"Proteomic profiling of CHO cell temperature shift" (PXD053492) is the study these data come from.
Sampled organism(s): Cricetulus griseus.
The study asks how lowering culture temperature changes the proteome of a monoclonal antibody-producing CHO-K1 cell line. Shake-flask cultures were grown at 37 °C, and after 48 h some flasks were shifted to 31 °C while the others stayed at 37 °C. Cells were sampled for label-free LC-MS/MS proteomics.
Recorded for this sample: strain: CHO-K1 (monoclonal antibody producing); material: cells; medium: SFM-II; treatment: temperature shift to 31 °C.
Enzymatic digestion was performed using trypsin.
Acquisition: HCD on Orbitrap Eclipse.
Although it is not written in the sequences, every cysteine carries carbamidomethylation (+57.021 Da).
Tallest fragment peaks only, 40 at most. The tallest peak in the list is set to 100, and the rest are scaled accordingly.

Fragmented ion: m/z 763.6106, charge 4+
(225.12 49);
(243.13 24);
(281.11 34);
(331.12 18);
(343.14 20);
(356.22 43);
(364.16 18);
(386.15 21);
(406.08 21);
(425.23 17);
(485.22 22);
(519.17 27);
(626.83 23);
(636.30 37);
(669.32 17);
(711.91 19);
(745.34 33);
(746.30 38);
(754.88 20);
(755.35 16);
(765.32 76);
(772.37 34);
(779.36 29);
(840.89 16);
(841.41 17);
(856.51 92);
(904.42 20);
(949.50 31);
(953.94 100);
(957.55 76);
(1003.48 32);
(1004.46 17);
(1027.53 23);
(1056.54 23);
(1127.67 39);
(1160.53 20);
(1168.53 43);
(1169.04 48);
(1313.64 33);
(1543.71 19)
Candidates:
1. (ac)-SLICSISNEVPEHPCVSPVSNHVYER, 90%
Modified residues: acetylation on the N-terminus
Calculated monoisotopic mass: 3050.4226 Da
Bond coverage: 9 of 25
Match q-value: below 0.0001
Protein: Pre-mRNA-processing factor 19 (Prpf19, A0A9J7JIS8)
Protein positions: 2-27
Observed mass: 3050.413 Da
Marked peaks:
225.12	b2-H2O+
243.13	b2+
331.12	int(SNE)
356.22	b3+
364.16	int(PEH)
636.30	y16+++
669.32	y17+++
772.37	y13++
779.36	y20+++
840.89	y14++
904.42	y7+
953.94	y16++
1003.48	y8+
1168.53	y20++
1543.71	y13+